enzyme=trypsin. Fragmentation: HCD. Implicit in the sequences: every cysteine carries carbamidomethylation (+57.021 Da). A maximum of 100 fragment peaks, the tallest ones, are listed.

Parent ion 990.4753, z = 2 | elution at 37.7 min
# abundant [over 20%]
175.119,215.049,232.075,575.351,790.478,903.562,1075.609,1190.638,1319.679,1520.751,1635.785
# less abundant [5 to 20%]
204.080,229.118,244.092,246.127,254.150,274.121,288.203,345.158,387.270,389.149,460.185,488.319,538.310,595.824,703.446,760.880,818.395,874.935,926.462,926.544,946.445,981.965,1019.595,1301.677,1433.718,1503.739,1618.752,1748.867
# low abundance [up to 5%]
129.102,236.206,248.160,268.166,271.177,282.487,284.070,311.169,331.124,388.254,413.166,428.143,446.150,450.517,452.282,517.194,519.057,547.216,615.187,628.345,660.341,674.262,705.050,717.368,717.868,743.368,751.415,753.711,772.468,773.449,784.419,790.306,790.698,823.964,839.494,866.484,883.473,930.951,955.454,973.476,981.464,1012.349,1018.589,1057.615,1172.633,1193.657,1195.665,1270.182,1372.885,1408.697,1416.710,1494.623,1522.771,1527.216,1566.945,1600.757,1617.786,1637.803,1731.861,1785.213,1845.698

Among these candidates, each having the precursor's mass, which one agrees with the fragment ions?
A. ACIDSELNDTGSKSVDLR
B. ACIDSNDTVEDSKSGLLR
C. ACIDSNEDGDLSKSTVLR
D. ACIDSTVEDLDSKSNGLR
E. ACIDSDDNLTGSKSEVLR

Option: C; peptide: ACIDSNEDGDLSKSTVLR.

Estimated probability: 99%
Fragment assignments: y1 = 175.119, a2 = 204.080, int. ID = 229.118, b2 = 232.075, int. NE = 244.092, int. CI-CO = 246.127, y2-NH3 = 271.177, int. CI = 274.121, y2 = 288.203, int. SNE = 331.124, b3 = 345.158, y3 = 387.270, int. CID = 389.149, int. DSNE = 446.150, b4 = 460.185, y4 = 488.319, y10^2 = 538.310, b5 = 547.216, y5 = 575.351, y11^2 = 595.824, y12^2 = 660.341, y6 = 703.446, y13^2 = 717.368, y13^2 13C = 717.868, y14^2 = 760.880, y7-H2O = 772.468, y7-NH3 = 773.449, b7 = 790.306, y7 = 790.478, y15^2 = 818.395, y16^2 = 874.935, y8 = 903.562, y17-NH3^2 = 946.445, parent-H2O^2 = 981.464, parent-NH3^2 = 981.965, y9 = 1018.589, y10 = 1075.609, y11-H2O = 1172.633, y11 = 1190.638, y12-H2O = 1301.677, y12 = 1319.679, y13 = 1433.718, y14-NH3 = 1503.739, y14 = 1520.751, y15-NH3 = 1618.752, y15 = 1635.785, y16 = 1748.867